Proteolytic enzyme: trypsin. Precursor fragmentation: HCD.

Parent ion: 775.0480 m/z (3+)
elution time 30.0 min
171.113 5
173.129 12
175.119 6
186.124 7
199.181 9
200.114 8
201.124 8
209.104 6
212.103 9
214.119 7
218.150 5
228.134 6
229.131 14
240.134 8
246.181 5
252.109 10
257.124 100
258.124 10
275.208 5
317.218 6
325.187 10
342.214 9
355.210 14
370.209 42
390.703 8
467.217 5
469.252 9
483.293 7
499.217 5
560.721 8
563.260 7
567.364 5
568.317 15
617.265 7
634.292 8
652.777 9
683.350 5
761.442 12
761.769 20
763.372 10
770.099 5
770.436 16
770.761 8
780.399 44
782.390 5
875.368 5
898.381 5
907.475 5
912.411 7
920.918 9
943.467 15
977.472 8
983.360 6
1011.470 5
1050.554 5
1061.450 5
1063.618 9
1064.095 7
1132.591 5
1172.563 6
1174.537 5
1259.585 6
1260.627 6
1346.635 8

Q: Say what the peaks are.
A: 218.150 (y2), 355.210 (y3), 469.252 (y4), 568.317 (y5), 683.350 (y6), 780.399 (y7), 390.703 (y7++), 943.467 (y8), 1172.563 (y10), 1259.585 (y11), 1346.635 (y12), 920.918 (y16++), 977.472 (y17++), 257.124 (b2), 370.209 (b3), 483.293 (b4), 201.124 (y2-NH3), 763.372 (y7-NH3), 912.411 (y16-NH3++), 229.131 (a2), 342.214 (a3), 186.124 (internal-VN-CO), 209.104 (internal-HA), 214.119 (internal-VN), 252.109 (internal-NH), 563.260 (internal-PDVNH), 634.292 (internal-PDVNHA)

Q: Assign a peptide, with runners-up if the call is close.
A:
#1 (+43.01)-NVIIWGNHSSTQYPDVNHAK | 99%

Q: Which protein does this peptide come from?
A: Malate dehydrogenase, cytoplasmic (MDH1, P40925), residues 180 to 199.

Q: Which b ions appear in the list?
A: b2, b3 and b4.

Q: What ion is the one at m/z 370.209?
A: mz=370.209; ion=b3; description=the first 3 residues (NVI), charge 1+